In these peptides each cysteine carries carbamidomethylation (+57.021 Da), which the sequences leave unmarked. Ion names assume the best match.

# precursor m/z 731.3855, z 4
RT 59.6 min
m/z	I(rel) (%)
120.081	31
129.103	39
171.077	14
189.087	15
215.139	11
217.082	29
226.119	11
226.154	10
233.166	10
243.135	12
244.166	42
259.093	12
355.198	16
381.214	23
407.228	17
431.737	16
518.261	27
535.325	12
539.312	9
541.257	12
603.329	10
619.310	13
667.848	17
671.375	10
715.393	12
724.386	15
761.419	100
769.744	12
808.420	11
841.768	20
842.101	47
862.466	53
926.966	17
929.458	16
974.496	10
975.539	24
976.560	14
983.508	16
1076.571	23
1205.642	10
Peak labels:
F immonium 120.081
y1-18 129.103
int(TD-28) 189.087
int(TL) 215.139
int(TD) 217.082
y2-18 226.154
int(IE) 243.135
y2 244.166
int(EE) 259.093
int(PEK) 355.198
y6^2 381.214
y3 407.228
y7^2 431.737
int(PEKY) 518.261
y4 535.325
y10^2 603.329
y11^2 667.848
y12^2 724.386
y6 761.419
y19^3 769.744
y21^3 841.768
y21^3 M+1 842.101
y7 862.466
y15^2 926.966
y16^2 983.508
y10 1205.642
Call: GDVKTDVNKIEEFLEETLTPEKYPK
P(correct): 0.90
Close rivals: none found
Formula: C131H208N30O45
Calculated monoisotopic mass: 2921.4910 Da
Share of listed intensity explained: 77%
From protein: Chloride intracellular channel protein 5 (CLIC5, Q9NZA1)
Precursor neutral mass: 2921.513 Da

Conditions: Taxon: Homo sapiens. Ions fragmented via HCD.